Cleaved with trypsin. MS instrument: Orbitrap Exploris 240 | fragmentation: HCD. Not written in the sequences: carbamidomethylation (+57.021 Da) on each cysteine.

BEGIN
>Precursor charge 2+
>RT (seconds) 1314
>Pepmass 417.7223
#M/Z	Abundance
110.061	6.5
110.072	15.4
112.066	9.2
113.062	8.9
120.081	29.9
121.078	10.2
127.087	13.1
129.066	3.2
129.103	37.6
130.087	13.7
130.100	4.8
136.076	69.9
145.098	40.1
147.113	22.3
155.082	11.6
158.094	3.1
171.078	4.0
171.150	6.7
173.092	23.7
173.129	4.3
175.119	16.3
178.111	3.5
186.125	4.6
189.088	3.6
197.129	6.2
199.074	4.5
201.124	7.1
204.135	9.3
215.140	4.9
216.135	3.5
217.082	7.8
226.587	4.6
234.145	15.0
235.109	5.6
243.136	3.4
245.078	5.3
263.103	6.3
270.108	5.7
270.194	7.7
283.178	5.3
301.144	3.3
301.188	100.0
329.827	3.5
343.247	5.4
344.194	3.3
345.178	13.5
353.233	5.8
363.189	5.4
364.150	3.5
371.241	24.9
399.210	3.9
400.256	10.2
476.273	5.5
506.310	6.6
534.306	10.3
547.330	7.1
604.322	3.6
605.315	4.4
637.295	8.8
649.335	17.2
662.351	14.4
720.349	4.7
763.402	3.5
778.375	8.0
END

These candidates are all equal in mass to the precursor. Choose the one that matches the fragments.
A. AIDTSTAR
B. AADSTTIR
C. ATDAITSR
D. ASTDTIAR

C

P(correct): 90%
Explained peaks: 145.098 [a2]; 155.082 [b2-H2O]; 158.094 [y1-NH3]; 173.092 [b2]; 175.119 [y1]; 270.108 [b3-H2O]; 476.273 [y4]; 547.330 [y5]; 662.351 [y6]; 763.402 [y7]